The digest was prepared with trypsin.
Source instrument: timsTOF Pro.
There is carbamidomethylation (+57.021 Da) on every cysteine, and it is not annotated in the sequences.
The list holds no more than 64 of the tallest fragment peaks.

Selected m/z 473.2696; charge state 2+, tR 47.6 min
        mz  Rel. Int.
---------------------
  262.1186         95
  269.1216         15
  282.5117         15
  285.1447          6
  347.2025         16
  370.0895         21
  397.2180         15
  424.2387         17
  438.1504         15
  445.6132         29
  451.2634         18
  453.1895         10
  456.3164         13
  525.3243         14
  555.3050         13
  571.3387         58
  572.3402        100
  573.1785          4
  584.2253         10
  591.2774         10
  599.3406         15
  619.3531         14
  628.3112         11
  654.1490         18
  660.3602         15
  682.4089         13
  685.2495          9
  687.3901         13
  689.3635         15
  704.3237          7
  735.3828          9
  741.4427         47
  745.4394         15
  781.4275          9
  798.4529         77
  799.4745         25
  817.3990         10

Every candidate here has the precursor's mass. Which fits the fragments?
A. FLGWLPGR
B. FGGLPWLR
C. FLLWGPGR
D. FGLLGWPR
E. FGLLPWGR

B; FGGLPWLR. How many b and y ions does each candidate match? 1 for A, 4 for B, 1 for C, 2 for D and 2 for E.

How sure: 0.98
Interpreted peaks: 262.12 = b3; 798.45 = y7; 571.34 = y4; 741.44 = y6; 781.43 = y7-NH3